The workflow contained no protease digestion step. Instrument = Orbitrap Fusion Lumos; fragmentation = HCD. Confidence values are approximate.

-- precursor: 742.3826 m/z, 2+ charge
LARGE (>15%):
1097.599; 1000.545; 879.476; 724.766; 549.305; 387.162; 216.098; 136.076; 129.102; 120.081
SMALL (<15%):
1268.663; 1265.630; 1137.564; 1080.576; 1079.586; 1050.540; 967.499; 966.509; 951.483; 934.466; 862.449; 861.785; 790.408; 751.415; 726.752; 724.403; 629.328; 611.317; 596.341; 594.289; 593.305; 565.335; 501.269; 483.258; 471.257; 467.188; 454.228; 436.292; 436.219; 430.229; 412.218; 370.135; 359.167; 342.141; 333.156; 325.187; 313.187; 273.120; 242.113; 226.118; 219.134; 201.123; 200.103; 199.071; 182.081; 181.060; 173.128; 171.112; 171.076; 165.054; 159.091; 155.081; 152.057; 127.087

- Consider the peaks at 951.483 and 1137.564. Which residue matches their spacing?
  Taking the difference yields 186.081, in agreement with tryptophan (W), residue mass 186.079.

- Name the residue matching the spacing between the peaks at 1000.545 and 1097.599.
  The two peaks differ by 97.054; this matches proline (P), residue mass 97.053.

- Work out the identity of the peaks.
  219.13 is y(2), 790.41 is y(6), 1000.55 is y(8), 1097.60 is y(9), 549.31 is y(9)++, 1268.66 is y(11), 216.10 is b(2), 273.12 is b(3), 387.16 is b(4), 951.48 is b(9), 1137.56 is b(10), 1265.63 is b(11), 201.12 is y(2)-H2O, 1079.59 is y(9)-H2O, 1080.58 is y(9)-NH3, 199.07 is b(2)-NH3, 370.14 is b(4)-NH3, 467.19 is b(5)-NH3, 934.47 is b(9)-NH3, 359.17 is a(4), 436.29 is int(PPLK), 565.34 is int(PPLKE), 751.42 is int(PPLKEW), 159.09 is immonium W

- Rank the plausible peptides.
  SQGNPPLKEWQSL (99%)